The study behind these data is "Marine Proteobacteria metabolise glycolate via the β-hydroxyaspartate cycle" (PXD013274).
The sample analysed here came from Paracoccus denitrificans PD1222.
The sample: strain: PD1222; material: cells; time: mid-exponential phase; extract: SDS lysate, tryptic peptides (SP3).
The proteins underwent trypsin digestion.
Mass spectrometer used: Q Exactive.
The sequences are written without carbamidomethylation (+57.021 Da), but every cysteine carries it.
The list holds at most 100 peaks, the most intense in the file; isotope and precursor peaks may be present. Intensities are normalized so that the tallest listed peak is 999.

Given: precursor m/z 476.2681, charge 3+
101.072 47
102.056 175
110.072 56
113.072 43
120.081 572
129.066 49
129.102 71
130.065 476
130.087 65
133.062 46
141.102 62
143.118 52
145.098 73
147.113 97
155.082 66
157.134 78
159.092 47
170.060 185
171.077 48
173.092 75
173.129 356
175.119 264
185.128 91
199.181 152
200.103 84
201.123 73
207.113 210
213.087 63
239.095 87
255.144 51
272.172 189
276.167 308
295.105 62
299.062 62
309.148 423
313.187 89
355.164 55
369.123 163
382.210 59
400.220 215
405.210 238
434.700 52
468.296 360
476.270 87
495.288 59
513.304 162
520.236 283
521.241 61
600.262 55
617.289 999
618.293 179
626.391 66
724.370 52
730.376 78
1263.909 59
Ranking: {"SIQAILALPDETR": "99%"}
Precursor mass error: -0.2 ppm | Cleavages seen: 10 of 12 | Protein match: Beta-lactamase domain protein (Pden_4706, A1BB73) | Taxon: Paracoccus denitrificans | Neutral mass: 1425.782 Da
Fragment ions:
175.119: y1
276.167: y2
405.210: y3
520.236: y4
617.289: y5
309.148: y5++
730.376: y6
201.123: b2
400.220: b4
513.304: b5
626.391: b6
600.262: y5-NH3
382.210: b4-H2O
495.288: b5-H2O
173.129: a2
476.270: prec+++
157.134: internal-AI-CO
185.128: internal-AI
200.103: internal-QA
213.087: internal-PD
313.187: internal-IQA
101.072: Q immonium
102.056: E immonium
521.241: y4 M+1
618.293: y5 M+1